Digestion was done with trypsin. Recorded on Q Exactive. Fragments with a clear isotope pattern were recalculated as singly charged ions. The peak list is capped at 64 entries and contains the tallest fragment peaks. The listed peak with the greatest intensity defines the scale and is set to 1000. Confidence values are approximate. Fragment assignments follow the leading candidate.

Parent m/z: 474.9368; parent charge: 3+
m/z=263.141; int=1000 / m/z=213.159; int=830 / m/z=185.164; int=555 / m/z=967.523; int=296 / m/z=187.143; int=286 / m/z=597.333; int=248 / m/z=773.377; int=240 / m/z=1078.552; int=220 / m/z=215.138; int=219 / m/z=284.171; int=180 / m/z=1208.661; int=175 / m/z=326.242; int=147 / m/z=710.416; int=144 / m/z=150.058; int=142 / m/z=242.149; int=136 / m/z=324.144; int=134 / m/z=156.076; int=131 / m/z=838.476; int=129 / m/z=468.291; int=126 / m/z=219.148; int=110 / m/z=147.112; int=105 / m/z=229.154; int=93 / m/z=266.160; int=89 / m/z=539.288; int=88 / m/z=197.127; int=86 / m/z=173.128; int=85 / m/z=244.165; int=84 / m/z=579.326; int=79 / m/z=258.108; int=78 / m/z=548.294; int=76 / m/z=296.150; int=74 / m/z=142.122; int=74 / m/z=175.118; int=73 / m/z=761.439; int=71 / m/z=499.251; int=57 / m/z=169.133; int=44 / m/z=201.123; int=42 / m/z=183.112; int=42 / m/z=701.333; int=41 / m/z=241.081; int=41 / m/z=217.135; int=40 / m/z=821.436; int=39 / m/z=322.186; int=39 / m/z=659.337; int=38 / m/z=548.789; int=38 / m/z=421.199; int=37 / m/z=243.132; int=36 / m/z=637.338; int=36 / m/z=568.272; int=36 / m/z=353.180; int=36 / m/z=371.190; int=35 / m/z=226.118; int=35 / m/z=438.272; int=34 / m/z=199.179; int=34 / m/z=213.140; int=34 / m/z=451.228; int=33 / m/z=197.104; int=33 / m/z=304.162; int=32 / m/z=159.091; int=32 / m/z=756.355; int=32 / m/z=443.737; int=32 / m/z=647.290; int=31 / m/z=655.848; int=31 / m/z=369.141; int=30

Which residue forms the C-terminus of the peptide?
K, lysine.

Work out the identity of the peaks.
- y1+, 147.112
- y2+, 284.171
- y4+, 468.291
- y5+, 597.333
- y6+, 710.416
- y7+, 838.476
- y8+, 967.523
- y9++, 548.294
- y10+, 1208.661
- b2+, 215.138
- y2-H2O+, 266.160
- y5-H2O+, 579.326
- y9-NH3+, 1078.552
- y9-H2O++, 539.288
- b2-H2O+, 197.127
- b4-H2O+, 438.272
- a2+, 187.143
- int. AIH, 322.186
- int. LQE-H2O, 353.180
- int. LQE, 371.190
- int. EAIH, 451.228
- int. LQEQ, 499.251

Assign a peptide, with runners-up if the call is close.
{"ITLQEQIEAIHK": 0.99}

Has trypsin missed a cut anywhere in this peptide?
Count: 0.

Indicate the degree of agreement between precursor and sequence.
The computed m/z is 474.9366; the error is therefore +0.5 ppm.

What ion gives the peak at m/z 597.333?
The peak at m/z 597.333 belongs to y5+, i.e. the last 5 residues (EAIHK), charge 1+.